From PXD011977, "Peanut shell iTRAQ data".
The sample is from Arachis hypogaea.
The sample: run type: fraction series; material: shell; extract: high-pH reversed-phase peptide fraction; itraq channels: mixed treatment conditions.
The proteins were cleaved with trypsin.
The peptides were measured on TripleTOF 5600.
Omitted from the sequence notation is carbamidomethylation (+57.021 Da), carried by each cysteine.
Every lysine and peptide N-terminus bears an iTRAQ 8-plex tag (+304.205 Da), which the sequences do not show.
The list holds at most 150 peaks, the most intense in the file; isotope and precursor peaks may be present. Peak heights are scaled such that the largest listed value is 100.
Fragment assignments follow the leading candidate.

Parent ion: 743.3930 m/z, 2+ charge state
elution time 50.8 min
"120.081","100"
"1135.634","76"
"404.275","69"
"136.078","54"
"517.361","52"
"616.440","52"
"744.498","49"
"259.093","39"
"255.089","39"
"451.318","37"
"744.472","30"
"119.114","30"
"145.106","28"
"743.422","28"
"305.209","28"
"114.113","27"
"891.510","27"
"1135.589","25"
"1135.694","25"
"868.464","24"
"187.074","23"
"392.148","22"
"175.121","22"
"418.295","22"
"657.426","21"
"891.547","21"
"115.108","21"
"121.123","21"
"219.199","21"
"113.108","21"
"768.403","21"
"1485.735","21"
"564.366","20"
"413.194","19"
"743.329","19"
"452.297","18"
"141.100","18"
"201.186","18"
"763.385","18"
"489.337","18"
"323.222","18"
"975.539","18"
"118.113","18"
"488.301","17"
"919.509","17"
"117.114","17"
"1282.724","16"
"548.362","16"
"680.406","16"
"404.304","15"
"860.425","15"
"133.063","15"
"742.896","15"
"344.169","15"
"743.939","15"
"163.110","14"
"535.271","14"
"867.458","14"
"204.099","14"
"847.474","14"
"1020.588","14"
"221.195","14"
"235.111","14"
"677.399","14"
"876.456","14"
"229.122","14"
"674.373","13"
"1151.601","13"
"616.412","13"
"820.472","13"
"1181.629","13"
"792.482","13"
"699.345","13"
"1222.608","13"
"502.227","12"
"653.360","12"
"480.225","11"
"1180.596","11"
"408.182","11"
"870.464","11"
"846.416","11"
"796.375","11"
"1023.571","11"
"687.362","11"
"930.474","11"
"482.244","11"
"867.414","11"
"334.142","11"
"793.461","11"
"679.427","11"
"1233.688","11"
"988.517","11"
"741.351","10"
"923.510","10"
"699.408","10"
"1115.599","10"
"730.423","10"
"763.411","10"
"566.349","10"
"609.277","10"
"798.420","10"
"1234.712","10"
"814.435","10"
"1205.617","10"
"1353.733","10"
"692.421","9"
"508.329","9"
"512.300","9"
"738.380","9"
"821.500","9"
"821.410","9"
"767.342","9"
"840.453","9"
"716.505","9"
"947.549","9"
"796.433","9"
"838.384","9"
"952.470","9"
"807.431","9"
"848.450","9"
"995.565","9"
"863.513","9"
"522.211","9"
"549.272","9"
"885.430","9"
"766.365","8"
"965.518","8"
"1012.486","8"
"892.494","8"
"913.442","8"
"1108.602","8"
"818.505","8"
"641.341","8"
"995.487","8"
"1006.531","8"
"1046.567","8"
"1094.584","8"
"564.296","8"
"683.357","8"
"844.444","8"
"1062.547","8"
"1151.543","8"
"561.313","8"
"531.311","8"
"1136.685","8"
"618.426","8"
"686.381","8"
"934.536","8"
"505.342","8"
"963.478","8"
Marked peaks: 113.108 = reporter, 114.113 = reporter, 115.108 = reporter, 117.114 = reporter, 118.113 = reporter, 119.114 = reporter, 133.063 = y1+, 187.074 = y2-NH3+, 204.099 = y2+, 334.142 = y3-NH3+, 392.148 = int. FED, 404.275 = b1+, 517.361 = b2+, 616.440 = b3+, 891.547 = b5+, 1020.588 = b6+, 1135.634 = b7+, 1282.724 = b8+, 1353.733 = b9+
Match: VLVQFEDFAN (confidence 0.99)
Chemical formula: C62[13C]7H104N15[15N]O20; Theoretical neutral mass: 1484.7818 Da; Error: -7.0 ppm; Intensity explained: 22%; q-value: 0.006; Observed mass: 1484.771 Da; Termini: one end was not made by the enzyme; Order taken from the database: Q4-F5